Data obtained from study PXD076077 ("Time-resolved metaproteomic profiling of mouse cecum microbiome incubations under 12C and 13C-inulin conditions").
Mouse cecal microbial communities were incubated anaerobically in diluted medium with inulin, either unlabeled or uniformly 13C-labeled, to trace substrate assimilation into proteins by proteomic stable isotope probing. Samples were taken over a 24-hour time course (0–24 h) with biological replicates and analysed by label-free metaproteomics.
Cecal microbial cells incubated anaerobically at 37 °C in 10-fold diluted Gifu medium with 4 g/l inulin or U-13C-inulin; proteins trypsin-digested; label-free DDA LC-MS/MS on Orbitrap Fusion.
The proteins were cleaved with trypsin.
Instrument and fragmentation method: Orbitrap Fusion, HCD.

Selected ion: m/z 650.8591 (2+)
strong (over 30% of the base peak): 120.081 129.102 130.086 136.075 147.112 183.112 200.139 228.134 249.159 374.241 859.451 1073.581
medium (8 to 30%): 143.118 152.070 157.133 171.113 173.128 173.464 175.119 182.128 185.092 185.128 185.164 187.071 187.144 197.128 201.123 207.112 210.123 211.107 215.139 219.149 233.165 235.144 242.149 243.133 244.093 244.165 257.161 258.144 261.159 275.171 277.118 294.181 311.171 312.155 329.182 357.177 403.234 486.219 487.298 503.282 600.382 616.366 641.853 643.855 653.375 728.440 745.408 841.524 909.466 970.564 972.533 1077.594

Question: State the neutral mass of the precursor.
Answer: It is 1299.704 Da, since (m/z − 1.00728) × 2 gives that value.

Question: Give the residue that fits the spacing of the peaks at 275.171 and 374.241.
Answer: The observed gap, 99.070, agrees with the residue mass of valine (V), 99.068.

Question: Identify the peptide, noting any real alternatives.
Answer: QVTINELEVQK
Assignment confidence: 0.99

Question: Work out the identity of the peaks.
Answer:
- a2, 200.139
- y1, 147.112
- y1-H2O, 129.102
- y7, 859.451
- y3, 374.241
- y1-NH3, 130.086
- b2, 228.134
- y9, 1073.581
- y2-NH3, 258.144
- y2, 275.171
- parent-H2O++, 641.853
- b3-NH3, 312.155
- y5, 616.366
- b3, 329.182
- y4, 503.282
- y2-H2O, 257.161
- b3-H2O, 311.171
- int. INE, 357.177
- b2-H2O, 210.123
- b2-NH3, 211.107
- b8-H2O, 909.466
- int. NELE, 486.219
- y8, 972.533
- y6, 745.408

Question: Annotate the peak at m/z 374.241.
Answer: m/z 374.241, ion y3, the last 3 residues (VQK), charge 1+.

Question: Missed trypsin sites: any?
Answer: Count: 0.

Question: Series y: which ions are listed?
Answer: y1, y2, y3, y4, y5, y6, y7, y8 and y9.

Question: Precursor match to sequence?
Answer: With a calculated m/z of 650.8590, the error comes to +0.2 ppm.